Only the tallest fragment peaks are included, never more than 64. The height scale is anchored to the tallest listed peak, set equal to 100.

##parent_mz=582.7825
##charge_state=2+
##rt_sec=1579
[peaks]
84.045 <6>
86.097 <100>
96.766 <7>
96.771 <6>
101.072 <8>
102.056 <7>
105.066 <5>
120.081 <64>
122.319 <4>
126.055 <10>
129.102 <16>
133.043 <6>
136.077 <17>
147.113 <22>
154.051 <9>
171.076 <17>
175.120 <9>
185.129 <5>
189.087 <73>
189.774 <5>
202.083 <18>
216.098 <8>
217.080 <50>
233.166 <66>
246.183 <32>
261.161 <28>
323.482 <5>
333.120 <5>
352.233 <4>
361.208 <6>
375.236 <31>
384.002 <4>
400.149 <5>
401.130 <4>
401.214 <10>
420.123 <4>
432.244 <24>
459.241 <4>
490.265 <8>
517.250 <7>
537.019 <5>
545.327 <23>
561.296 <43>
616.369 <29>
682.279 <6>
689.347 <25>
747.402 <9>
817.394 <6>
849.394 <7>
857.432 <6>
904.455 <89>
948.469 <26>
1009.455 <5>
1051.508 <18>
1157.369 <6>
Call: SESNMAIADVK
Reliability: 99%
Modified residues: none
Theoretical neutral mass: 1163.5492 Da
Bonds covered: 8 of 10
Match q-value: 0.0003
Observed mass: 1163.550 Da
Ions assigned:
- E-H2O immonium, 84.045
- L/I immonium, 86.097
- E immonium, 102.056
- y(1)-H2O, 129.102
- y(1), 147.113
- a(2), 189.087
- b(2), 217.080
- y(2), 246.183
- internal SNM, 333.120
- y(3), 361.208
- b(4)-H2O, 400.149
- b(4)-NH3, 401.130
- y(4), 432.244
- y(5), 545.327
- y(6), 616.369
- y(7), 747.402
- y(9), 948.469

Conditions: Sampled organism(s): Rattus norvegicus. Recorded for this sample: treatment: vehicle (DMSO); dose: 0 µM (1% DMSO); time: 24 h. Protein digestion was performed with trypsin. Data were collected on Q Exactive.